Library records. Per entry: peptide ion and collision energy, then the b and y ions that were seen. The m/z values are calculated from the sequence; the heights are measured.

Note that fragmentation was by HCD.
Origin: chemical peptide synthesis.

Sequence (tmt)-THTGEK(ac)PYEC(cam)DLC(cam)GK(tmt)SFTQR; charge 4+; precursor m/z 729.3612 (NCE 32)
175.119	7	y1
234.642	3	b2++
285.166	5	b3++
303.178	2	y2
313.677	5	b4++
331.218	3	b1
378.198	12	b5++
404.225	3	y3
463.251	97	b6++
468.277	18	b2
511.777	6	b7++
526.806	8	y7++
551.294	2	y4
569.324	7	b3
593.309	4	b8++
606.821	11	y8++
626.346	5	b4
631.633	1	y13+++
638.326	3	y5
657.830	7	b9++
663.364	28	y9++
663.984	38	y14+++
720.685	9	y15+++
720.877	16	y10++
737.845	1	b10++
755.389	26	b5
795.359	4	b11++
800.892	29	y11++
865.414	33	y12++
925.494	30	b6
946.945	22	y13++
995.472	100	y14++
1080.524	4	y15++

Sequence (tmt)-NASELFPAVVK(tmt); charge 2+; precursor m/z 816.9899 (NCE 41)
344.213	36	b1
376.276	46	y1
415.250	25	b2
475.344	29	y2
502.282	27	b3
574.413	14	y3
631.325	100	b4
645.450	6	y4
742.502	45	y5
744.409	62	b5
889.571	9	y6
891.477	32	b6
988.530	3	b7
1002.655	2	y7
1059.567	7	b8
1158.636	2	b9
1218.729	1	y9

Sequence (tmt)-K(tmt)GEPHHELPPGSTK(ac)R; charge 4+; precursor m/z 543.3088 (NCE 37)
175.119	4	y1
336.539	1	b5+++
344.193	27	y6++
382.226	25	b6+++
387.250	24	b3++
392.719	67	y7++
425.240	89	b7+++
435.776	9	b4++
446.272	1	y3
462.935	30	b8+++
495.286	8	b9+++
504.306	100	b5++
533.304	2	y4
572.835	18	b6++
582.312	3	y10++
590.326	11	y5
637.356	43	b7++
687.378	52	y6
693.898	20	b8++
773.492	5	b3
784.431	55	y7
897.515	9	y8
1007.604	3	b5
1026.558	4	y9

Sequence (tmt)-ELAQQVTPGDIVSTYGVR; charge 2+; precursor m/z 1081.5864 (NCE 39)
175.119	28	y1
274.187	4	y2
359.213	100	b1
472.297	69	b2
494.272	9	y4
543.334	63	b3
595.320	8	y5
671.393	56	b4
682.352	13	y6
781.420	10	y7
799.451	70	b5
894.504	72	y8
898.520	36	b6
999.567	29	b7
1009.531	5	y9
1066.553	4	y10
1163.605	55	y11
1264.653	27	y12
1268.668	10	b10
1363.722	18	y13
1381.752	2	b11
1480.821	2	b12
1491.780	9	y14
1619.839	6	y15
1690.876	5	y16
1803.960	4	y17

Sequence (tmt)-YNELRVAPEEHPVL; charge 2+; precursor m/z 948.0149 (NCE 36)
231.170	17	y2
328.223	37	y3
393.234	7	b1
465.282	3	y4
507.276	7	b2
636.319	20	b3
651.356	23	b9++
715.878	70	b10++
749.403	7	b4
784.407	100	b11++
820.420	3	y7
832.933	20	b12++
882.468	13	b13++
905.504	10	b5
1075.610	7	b7
1146.627	3	y10
1259.711	3	y11
1301.705	23	b9
1430.748	40	b10
1567.807	17	b11

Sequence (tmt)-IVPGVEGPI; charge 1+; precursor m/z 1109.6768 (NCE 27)
229.155	1	y2
286.176	2	y3
343.254	21	b1
415.219	2	y4
442.323	89	b2
539.375	3	b3
596.397	7	b4
668.361	100	y7
695.465	28	b5
767.430	24	y8
824.508	40	b6
881.529	19	b7
978.582	2	b8

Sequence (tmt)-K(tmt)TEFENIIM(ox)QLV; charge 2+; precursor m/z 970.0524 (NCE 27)
359.229	4	y3
506.264	10	y4
604.340	6	b6++
619.348	2	y5
660.882	22	b7++
717.424	30	b8++
790.942	42	b9++
817.518	4	b3
846.475	4	y7
854.971	100	b10++
911.513	76	b11++
964.587	2	b4
1093.629	4	b5
1207.672	4	b6
1320.756	10	b7
1433.840	18	b8
1580.876	4	b9

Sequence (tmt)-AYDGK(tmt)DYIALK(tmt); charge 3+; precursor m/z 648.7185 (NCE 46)
301.207	55	b1
376.276	100	y1
464.271	22	b2
489.360	41	y2
497.292	4	b5++
554.806	81	b6++
560.397	54	y3
579.298	85	b3
636.337	29	b7++
673.481	14	y4
683.429	10	y8++
692.879	13	b8++
728.398	7	b9++
1108.604	6	b6
1271.667	2	b7